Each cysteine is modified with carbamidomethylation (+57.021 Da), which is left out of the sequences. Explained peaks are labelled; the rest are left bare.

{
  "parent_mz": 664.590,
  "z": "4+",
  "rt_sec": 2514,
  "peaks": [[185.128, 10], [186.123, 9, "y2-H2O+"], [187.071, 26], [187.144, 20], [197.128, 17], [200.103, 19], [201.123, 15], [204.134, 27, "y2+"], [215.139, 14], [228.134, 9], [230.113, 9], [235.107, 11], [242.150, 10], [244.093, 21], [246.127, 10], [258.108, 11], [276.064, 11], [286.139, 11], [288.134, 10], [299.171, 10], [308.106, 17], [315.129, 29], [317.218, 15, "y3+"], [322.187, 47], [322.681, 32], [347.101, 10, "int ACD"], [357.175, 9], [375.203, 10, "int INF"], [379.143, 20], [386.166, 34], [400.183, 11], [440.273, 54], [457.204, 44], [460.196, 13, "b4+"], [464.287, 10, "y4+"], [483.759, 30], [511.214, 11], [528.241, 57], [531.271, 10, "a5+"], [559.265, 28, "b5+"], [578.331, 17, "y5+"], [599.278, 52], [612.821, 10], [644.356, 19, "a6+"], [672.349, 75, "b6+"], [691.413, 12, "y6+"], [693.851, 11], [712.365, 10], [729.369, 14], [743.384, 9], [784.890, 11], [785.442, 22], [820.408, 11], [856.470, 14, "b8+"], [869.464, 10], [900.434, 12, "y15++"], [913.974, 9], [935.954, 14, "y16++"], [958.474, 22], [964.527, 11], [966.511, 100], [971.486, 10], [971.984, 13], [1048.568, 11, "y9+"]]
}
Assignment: MGRDVIIACDFNSKEEVINFLGK
Assignment confidence: almost certain
Modifications: only the fixed ones
Molecular formula: C116H187N31O36S2
Monoisotopic mass: 2654.3196 Da
Bonds covered: 11 of 22
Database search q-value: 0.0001
Protein: Orotidine 5'-phosphate decarboxylase (pyrF, C7GD17)
Position in protein: 1-23
Protein's organism: Roseburia intestinalis
Precursor neutral mass: 2654.331 Da

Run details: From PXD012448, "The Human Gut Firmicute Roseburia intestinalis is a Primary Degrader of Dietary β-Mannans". The sample originates from Roseburia intestinalis L1-82. Experimental condition: strain: L1-82; genome: PRJNA30005; medium: YCFA with 0.5% glucose; time: mid-exponential phase. Digestion enzyme: trypsin. The spectra come from Q Exactive, and fragmentation was by HCD.